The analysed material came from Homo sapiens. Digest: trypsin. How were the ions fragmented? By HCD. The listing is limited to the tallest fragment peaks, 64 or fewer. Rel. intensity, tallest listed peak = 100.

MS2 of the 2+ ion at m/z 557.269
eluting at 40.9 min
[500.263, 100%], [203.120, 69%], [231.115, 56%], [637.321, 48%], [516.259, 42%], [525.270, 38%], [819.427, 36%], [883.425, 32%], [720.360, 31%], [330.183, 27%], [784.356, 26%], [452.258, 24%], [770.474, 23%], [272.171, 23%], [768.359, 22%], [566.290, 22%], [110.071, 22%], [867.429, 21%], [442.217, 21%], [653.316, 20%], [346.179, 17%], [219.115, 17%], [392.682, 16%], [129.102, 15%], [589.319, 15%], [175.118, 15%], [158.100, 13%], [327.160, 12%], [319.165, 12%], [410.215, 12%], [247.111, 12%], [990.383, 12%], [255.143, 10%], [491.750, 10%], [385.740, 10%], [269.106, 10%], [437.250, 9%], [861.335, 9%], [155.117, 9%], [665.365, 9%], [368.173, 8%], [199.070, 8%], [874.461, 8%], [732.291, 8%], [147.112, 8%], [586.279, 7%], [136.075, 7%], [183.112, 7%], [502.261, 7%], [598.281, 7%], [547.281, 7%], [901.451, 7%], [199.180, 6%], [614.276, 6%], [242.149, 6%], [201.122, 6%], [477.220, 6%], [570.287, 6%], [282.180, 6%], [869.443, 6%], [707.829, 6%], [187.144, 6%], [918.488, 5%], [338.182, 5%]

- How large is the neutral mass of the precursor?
  Applying (m/z − 1.00728) × 2 yields 1112.523 Da.

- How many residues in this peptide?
  9 amino acid residues.

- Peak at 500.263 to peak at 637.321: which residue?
  Observed 137.058, residue mass 137.059, matched to histidine (H).

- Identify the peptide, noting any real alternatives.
  MVVM(+15.99)HPMPR - highly likely, 90%; or MVVMHPM(+15.99)PR - less likely, 10%

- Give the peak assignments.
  {"110.071": "Imm-H", "175.118": "y1", "203.120": "a2", "219.115": "int(VM(+15.99)-CO)", "231.115": "b2", "247.111": "int(VM(+15.99))", "255.143": "y2-NH3", "272.171": "y2", "319.165": "y5^2+", "330.183": "b3", "346.179": "int(VVM(+15.99))", "392.682": "y6^2+", "410.215": "y7-CH4SO^2+", "442.217": "y7^2+", "477.220": "b4", "491.750": "y8^2+", "500.263": "y4", "525.270": "parent-CH4SO^2+", "586.279": "a5", "614.276": "b5", "637.321": "y5", "720.360": "y6-CH4SO", "784.356": "y6", "819.427": "y7-CH4SO", "883.425": "y7"}

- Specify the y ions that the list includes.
  y1, y2, y4, y5, y6, y7 and y8.

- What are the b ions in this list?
  b2, b3, b4 and b5.